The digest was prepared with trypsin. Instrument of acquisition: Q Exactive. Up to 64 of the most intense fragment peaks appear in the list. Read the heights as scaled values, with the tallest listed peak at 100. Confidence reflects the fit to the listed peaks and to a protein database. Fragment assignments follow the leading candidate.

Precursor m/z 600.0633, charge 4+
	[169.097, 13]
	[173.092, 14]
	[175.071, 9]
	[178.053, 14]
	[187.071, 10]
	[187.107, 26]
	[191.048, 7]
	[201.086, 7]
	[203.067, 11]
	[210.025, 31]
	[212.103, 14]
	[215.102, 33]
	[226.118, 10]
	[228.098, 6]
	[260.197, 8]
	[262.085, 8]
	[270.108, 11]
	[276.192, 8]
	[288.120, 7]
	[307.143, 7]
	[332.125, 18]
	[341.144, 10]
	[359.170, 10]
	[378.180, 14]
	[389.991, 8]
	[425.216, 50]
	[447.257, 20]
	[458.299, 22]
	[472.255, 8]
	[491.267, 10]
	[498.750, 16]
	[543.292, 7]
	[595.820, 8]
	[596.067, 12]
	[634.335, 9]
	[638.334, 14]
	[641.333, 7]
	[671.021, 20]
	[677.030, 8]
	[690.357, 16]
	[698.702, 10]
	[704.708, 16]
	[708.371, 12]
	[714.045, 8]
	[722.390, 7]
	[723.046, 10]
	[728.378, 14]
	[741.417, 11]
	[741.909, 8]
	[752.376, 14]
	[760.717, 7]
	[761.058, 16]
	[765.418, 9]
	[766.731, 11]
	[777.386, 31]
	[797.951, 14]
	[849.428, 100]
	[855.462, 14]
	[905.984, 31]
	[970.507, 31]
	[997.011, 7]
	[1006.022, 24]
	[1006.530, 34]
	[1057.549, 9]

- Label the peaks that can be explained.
  y2 at 260.197, y4 at 458.299, y7 at 765.418, y13^2 at 741.417, y14^2 at 797.951, y15^2 at 855.462, y16^2 at 905.984, y17^2 at 970.507, y18^2 at 1006.022, y18^3 at 671.021, y19^3 at 704.708, y20^3 at 728.378, y21^3 at 766.731, b2 at 215.102, y18-H2O^2 at 997.011, a2 at 187.107, int DAT-H2O at 270.108, int DAT at 288.120, y18^2 13C at 1006.530

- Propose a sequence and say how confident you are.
  #1 VDATAETDLAKRFDVSGYPTLK | 0.99

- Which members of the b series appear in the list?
  b2.

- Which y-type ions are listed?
  y2, y4, y7, y13, y14, y15, y16, y17, y18, y19, y20 and y21.

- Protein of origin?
  Protein disulfide-isomerase A4 (PDIA4, P13667, Homo sapiens), residues 235 to 256.

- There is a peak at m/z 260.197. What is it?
  That peak, m/z 260.197, is y2: the last 2 residues (LK), charge 1+.